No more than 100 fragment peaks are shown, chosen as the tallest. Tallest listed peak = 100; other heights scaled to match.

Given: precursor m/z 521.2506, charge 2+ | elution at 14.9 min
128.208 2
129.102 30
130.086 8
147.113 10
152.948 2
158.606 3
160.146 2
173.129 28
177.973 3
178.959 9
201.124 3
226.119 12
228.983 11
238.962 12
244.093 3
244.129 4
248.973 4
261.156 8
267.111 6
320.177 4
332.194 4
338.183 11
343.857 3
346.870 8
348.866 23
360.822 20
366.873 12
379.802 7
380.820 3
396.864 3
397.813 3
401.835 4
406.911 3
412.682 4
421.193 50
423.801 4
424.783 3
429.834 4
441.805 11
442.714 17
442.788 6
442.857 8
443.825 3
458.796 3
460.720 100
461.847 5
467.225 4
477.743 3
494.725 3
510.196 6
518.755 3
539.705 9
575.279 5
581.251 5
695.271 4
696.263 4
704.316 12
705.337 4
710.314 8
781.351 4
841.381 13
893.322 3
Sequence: SLHENEANK
Probability correct: 0.99
Mods: none
Theoretical neutral mass: 1040.4887 Da
Order not shown by the fragments: S1-L2, N5-E6
What each peak is: y1-18 = 129.102 | y1-17 = 130.086 | y1 = 147.113 | a2 = 173.129 | b2 = 201.124 | y2-17 = 244.129 | y2 = 261.156 | y3 = 332.194 | b3 = 338.183 | y7-17^2+ = 412.682 | y7^2+ = 421.193 | b4 = 467.225 | internal HENE = 510.196 | y5 = 575.279 | y6 = 704.316 | b6 = 710.314 | b7 = 781.351 | y7 = 841.381

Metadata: Sample conditions: organism: Metallosphaera javensis; material: whole cells; treatment: none (host monoculture). The peptides result from digestion with trypsin. Instrument: Orbitrap Exploris 480 (fragmentation by HCD).